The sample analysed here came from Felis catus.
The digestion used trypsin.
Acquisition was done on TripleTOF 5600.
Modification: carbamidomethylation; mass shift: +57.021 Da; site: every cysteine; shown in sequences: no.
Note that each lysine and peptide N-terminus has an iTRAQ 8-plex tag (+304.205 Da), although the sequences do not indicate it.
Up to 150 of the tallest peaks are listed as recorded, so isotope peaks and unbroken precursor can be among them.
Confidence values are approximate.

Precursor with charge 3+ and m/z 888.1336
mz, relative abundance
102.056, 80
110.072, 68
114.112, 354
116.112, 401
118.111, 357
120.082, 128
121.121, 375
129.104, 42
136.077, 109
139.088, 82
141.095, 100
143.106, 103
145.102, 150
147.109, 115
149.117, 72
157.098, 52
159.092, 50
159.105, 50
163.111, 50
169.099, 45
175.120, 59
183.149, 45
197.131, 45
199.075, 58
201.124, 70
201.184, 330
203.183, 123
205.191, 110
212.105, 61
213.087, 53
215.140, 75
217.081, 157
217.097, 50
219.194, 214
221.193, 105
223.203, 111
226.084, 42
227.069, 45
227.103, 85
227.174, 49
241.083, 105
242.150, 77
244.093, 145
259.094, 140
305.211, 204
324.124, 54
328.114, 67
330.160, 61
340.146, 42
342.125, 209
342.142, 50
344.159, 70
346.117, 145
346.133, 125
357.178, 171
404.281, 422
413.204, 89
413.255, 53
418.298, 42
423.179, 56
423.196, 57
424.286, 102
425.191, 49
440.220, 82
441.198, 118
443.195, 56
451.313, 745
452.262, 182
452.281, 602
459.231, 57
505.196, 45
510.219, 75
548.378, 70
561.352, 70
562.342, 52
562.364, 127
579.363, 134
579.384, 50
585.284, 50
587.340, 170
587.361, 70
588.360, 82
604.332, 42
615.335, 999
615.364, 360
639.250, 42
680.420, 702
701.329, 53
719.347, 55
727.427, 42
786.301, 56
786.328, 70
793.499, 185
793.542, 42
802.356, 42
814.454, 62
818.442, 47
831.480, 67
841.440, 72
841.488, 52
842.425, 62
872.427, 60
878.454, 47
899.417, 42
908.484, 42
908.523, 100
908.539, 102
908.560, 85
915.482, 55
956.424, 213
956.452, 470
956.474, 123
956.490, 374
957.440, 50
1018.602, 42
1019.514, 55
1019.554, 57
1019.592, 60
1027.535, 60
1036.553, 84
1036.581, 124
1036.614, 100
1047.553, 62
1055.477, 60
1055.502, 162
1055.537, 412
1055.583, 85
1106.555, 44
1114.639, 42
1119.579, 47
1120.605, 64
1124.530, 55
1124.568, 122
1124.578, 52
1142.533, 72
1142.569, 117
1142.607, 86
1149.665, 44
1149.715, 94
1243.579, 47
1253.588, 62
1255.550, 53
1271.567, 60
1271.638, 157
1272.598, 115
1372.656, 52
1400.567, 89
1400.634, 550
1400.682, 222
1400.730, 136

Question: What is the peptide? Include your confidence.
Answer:
* FYPEDVSEELIQDITQK (confidence 99%)

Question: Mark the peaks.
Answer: Imm-E at 102.056; reporter at 114.112; reporter at 116.112; reporter at 118.111; reporter at 121.121; Imm-Y at 136.077; cleaved tag at 305.211; internal IQD at 357.178; a1 at 424.286; internal PEDV at 441.198; y1 at 451.313; b1 at 452.281; y2-17 at 562.342; y2 at 579.384; a2 at 587.340; b2 at 615.335; y3 at 680.420; y4 at 793.499; b4 at 841.440; y5 at 908.539; b5 at 956.474; y6-17 at 1019.554; a6 at 1027.535; y6 at 1036.581; b6 at 1055.537; b7-18 at 1124.568; b7 at 1142.569; y7 at 1149.665; b8-18 at 1253.588; a9 at 1372.656; b9 at 1400.634

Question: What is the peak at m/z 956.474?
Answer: m/z 956.474 represents b5, namely the first 5 residues (FYPED), charge 1+.

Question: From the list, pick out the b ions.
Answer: b1, b2, b4, b5, b6, b7 and b9.

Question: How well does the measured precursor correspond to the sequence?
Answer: The theoretical m/z is 888.1406, which gives an error of -7.9 ppm.

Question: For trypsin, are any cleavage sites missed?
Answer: No.